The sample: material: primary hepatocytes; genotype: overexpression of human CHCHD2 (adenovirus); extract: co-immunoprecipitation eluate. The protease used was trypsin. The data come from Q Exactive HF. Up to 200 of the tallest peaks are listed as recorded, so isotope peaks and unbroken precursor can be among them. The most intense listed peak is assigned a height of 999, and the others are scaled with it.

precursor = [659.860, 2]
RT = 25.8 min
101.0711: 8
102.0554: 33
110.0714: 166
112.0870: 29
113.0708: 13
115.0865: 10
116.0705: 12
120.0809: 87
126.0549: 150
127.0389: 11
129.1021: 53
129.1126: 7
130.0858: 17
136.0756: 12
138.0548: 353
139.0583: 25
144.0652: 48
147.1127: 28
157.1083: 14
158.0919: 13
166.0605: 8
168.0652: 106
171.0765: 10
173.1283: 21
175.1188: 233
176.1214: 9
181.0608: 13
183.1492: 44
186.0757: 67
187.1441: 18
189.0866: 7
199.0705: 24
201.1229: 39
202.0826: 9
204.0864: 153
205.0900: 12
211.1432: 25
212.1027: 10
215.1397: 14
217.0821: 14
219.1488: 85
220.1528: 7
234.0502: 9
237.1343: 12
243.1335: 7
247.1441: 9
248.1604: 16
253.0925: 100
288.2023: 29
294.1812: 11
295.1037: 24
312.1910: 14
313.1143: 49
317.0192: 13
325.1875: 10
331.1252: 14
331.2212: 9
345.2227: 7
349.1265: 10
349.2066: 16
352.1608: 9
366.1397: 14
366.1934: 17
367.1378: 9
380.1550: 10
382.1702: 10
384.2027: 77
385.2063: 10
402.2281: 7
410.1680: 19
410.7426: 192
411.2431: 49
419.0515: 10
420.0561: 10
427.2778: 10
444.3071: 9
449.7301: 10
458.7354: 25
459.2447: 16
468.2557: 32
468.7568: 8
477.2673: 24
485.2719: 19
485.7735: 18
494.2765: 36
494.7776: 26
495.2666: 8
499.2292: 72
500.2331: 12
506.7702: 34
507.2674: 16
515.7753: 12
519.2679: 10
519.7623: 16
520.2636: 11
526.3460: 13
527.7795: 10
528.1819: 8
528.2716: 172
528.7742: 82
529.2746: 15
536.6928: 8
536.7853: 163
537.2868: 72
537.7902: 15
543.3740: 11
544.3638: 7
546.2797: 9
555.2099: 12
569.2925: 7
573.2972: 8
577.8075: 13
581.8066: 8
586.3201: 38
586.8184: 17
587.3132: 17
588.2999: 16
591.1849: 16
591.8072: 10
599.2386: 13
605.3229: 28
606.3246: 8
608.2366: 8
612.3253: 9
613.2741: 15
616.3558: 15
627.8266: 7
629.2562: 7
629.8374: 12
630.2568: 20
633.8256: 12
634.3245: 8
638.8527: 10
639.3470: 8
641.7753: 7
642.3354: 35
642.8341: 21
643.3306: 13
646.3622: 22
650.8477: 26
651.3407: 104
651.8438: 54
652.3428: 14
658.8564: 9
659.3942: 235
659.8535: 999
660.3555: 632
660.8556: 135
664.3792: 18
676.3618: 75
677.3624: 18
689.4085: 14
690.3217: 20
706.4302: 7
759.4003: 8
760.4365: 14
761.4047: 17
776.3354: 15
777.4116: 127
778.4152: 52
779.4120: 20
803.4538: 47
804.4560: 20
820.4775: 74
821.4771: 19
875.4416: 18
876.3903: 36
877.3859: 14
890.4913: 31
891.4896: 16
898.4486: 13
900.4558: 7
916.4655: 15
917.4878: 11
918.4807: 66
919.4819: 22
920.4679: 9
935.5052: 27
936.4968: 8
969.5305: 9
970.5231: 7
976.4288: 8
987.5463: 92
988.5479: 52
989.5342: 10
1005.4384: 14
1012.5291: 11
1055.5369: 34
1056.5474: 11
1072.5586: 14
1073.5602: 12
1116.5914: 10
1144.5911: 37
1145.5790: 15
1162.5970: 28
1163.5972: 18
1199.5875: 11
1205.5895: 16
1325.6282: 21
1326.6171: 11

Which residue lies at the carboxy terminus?
That is arginine (R).

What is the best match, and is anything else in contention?
FVHDNYVIRR - very likely, 90%

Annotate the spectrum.
m/z 110.0714: immonium H
m/z 112.0870: immonium R-17
m/z 120.0809: immonium F
m/z 129.1126: immonium R
m/z 136.0756: immonium Y
m/z 157.1083: y1-18
m/z 158.0919: y1-17
m/z 175.1188: y1
m/z 176.1214: y1 13C
m/z 219.1488: a2
m/z 220.1528: a2 13C
m/z 237.1343: VH internal
m/z 247.1441: b2
m/z 253.0925: HD internal
m/z 331.2212: y2
m/z 352.1608: VHD internal
m/z 366.1934: b3-18
m/z 367.1378: HDN internal
m/z 380.1550: b6-17^2
m/z 384.2027: b3
m/z 385.2063: b3 13C
m/z 402.2281: y6-17^2
m/z 410.7426: y6^2
m/z 411.2431: y6^2 13C
m/z 427.2778: y3-17
m/z 444.3071: y3
m/z 468.2557: y7^2
m/z 468.7568: y7^2 13C
m/z 499.2292: b4
m/z 500.2331: b4 13C
m/z 526.3460: y4-17
m/z 527.7795: y8-18^2
m/z 528.2716: y8-17^2
m/z 528.7742: y8-17^2 13C
m/z 529.2746: y8-17^2 13C2
m/z 536.7853: y8^2
m/z 537.2868: y8^2 13C
m/z 537.7902: y8^2 13C2
m/z 543.3740: y4
m/z 577.8075: y9-17^2
m/z 586.3201: y9^2
m/z 586.8184: y9^2 13C
m/z 613.2741: b5
m/z 650.8477: precursor-18^2
m/z 651.3407: precursor-17^2
m/z 651.8438: precursor-17^2 13C
m/z 652.3428: precursor-17^2 13C2
m/z 659.8535: precursor^2
m/z 660.3555: precursor^2 13C
m/z 660.8556: precursor^2 13C2
m/z 689.4085: y5-17
m/z 706.4302: y5
m/z 776.3354: b6
m/z 803.4538: y6-17
m/z 804.4560: y6-17 13C
m/z 820.4775: y6
m/z 821.4771: y6 13C
m/z 917.4878: y7-18
m/z 918.4807: y7-17
m/z 919.4819: y7-17 13C
m/z 935.5052: y7
m/z 1055.5369: y8-17
m/z 1056.5474: y8-17 13C
m/z 1072.5586: y8
m/z 1073.5602: y8 13C
m/z 1116.5914: a9
m/z 1144.5911: b9

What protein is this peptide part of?
Carbamoyl-phosphate synthase [ammonia], mitochondrial (Cps1, Q8C196), residues 1445 to 1454.

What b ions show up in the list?
b2, b3, b4, b5, b6 and b9.

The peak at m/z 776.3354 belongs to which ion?
At m/z 776.3354 the ion is b6, which denotes the first 6 residues (FVHDNY), charge 1+.